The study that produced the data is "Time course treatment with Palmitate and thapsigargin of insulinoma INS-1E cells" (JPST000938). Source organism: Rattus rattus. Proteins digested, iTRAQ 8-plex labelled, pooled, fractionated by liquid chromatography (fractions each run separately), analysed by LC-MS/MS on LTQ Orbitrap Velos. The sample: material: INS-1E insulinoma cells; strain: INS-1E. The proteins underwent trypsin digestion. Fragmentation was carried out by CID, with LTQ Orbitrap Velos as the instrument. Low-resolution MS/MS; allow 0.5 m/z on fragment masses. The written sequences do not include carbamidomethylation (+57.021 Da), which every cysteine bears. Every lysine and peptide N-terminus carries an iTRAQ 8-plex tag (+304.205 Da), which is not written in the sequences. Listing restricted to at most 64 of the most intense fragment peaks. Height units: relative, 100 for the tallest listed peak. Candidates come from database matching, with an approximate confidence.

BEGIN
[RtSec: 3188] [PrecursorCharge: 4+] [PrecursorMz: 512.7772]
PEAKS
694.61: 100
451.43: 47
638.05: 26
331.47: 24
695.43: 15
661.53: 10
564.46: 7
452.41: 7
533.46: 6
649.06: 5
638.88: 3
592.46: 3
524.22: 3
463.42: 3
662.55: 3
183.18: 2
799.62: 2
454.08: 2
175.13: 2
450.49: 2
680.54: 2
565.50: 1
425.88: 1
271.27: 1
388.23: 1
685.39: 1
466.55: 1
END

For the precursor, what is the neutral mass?
Result 2047.080 Da; calc: (m/z − 1.00728) × 4.

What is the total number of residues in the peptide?
Peptide length = 12 residues.

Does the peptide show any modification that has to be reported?
No, nothing to report.

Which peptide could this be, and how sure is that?
DLEEDHACIPIK [0.99]

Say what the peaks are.
  331.47 y3(2+)
  451.43 y1
  452.41 y1 isotope
  533.46 b2
  564.46 y2
  565.50 y2 isotope
  638.05 b8(2+)
  661.53 y3
  694.61 b9(2+)
  799.62 b11(2+)

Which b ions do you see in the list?
b2, b8, b9 and b11.

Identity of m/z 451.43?
Peak at m/z 451.43, assigned y1: the last residue (K), charge 1+.

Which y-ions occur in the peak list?
y1, y2 and y3.

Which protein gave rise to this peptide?
Elongation factor 2 (Eef2, P05197, Rattus norvegicus), residues 560 to 571; the same sequence is also encoded elsewhere (other genes: 1).